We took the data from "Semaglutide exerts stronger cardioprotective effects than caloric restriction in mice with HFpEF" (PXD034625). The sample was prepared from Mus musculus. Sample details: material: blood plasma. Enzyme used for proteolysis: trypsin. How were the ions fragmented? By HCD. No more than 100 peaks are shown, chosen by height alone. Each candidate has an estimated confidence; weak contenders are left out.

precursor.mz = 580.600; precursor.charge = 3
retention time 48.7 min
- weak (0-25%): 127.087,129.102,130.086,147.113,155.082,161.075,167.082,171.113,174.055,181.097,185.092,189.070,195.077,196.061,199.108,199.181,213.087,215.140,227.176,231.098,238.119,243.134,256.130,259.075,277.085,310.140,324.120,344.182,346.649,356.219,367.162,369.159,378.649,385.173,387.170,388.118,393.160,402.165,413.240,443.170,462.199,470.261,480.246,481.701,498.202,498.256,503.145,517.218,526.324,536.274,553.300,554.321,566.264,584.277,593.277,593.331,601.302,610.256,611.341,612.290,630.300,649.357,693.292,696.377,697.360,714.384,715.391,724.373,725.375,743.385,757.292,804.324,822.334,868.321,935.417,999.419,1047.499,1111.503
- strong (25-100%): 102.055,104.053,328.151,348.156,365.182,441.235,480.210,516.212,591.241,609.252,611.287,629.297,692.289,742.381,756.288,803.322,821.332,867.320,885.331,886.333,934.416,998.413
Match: MGPTELLIEM(+15.99)EDW(+31.99)K 90%
Modified residues: oxidation on M10 and dioxidation on W13
Bond coverage: 11 of 13
From protein: Fibrinogen beta chain (Fgb, Q8K0E8)
Residues: 325-338
Organism: Mus musculus
Residues whose order the peaks leave open: M1-G2, P3-T4
What each peak is:
102.055 → imm E
104.053 → imm M
127.087 → int. GP-CO
129.102 → y1-H2O
130.086 → y1-NH3
147.113 → y1
155.082 → int. GP
161.075 → a2
171.113 → int. PT-CO
181.097 → int. PT-H2O
189.070 → b2
199.108 → int. PT
199.181 → int. LL-CO
213.087 → int. TE-H2O
215.140 → int. EL-CO
227.176 → int. LL
231.098 → int. TE
238.119 → int. GPT-H2O
243.134 → int. EL
256.130 → int. GPT
259.075 → int. EM(+15.99)-H2O
277.085 → int. EM(+15.99)
310.140 → int. PTE-H2O
328.151 → int. PTE
344.182 → int. TEL
346.649 → y5-CH4SO^2+
348.156 → y2-NH3
356.219 → int. ELL
365.182 → y2
369.159 → b4-H2O
378.649 → y5^2+
385.173 → int. GPTE
387.170 → b4
441.235 → int. PTEL
443.170 → y6^2+
462.199 → y3-H2O
480.210 → y3
498.202 → b5-H2O
516.212 → b5
517.218 → b5 iso1
554.321 → int. PTELL
591.241 → y4-H2O
601.302 → a6
609.252 → y4
610.256 → y4 iso1
611.287 → b6-H2O
612.290 → b6-H2O iso1
629.297 → b6
630.300 → b6 iso1
692.289 → y5-CH4SO
693.292 → y5-CH4SO iso1
714.384 → a7
715.391 → a7 iso1
724.373 → b7-H2O
725.375 → b7-H2O iso1
742.381 → b7
743.385 → b7 iso1
756.288 → y5
757.292 → y5 iso1
821.332 → y6-CH4SO
822.334 → y6-CH4SO iso1
867.320 → y6-H2O
868.321 → y6-H2O iso1
885.331 → y6
886.333 → y6 iso1
934.416 → y7-CH4SO
935.417 → y7-CH4SO iso1
998.413 → y7
999.419 → y7 iso1
1047.499 → y8-CH4SO
1111.503 → y8